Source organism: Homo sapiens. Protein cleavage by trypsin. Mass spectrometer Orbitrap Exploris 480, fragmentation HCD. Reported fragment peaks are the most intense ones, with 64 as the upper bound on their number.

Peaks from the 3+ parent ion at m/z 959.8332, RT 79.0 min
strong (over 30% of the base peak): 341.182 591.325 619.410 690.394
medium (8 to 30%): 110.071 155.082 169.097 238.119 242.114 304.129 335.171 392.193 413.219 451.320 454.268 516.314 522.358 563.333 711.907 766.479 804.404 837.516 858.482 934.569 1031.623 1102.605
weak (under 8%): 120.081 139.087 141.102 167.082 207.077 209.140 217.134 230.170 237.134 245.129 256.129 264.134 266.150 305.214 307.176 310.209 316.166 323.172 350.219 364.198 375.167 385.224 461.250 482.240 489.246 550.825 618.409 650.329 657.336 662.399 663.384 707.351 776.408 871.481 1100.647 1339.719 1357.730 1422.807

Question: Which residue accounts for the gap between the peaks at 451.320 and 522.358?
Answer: The match is alanine (A): gap 71.038, residue mass 71.037.

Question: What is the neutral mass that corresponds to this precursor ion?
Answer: 2876.478 Da = 3 × (m/z − 1.00728).

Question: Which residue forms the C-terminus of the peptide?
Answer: Lysine, i.e. K.

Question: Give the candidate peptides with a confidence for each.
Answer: (ac)-AQVLHVPAPFPGTPGPAS(ph)PPAFPAK(tmtpro) (probable)

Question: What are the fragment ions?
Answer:
451.320  y1
522.358  y2
619.410  y3
310.209  y3^2
766.479  y4
837.516  y5
934.569  y6
1031.623  y7
516.314  y7^2
242.114  b2
341.182  b3
454.268  b4
591.325  b5
690.394  b6
858.482  b8
1102.605  b10
1357.730  b13
1100.647  y8-H3PO4
550.825  y8-H3PO4^2
663.384  y11-H3PO4^2
1422.807  y12-H3PO4
711.907  y12-H3PO4^2
323.172  b3-H2O
385.224  b7-H2O^2
1339.719  b13-H2O
563.333  a5
662.399  a6
141.102  PA-CO internal
155.082  PG internal
169.097  PA internal
209.140  HV-CO internal
217.134  PF-CO internal
237.134  HV internal
238.119  PGT-H2O internal
245.129  PF internal
256.129  PGT internal
266.150  PAP internal
316.166  APF internal
350.219  VLH internal
413.219  PAPF internal
110.071  immonium H
120.081  immonium F
305.214  intact tag

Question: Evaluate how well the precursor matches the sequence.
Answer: m/z (calc) = 959.8390; error = -6.0 ppm.

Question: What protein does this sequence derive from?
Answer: KN motif and ankyrin repeat domain-containing protein 2 (KANK2, Q63ZY3), residues 2 to 26.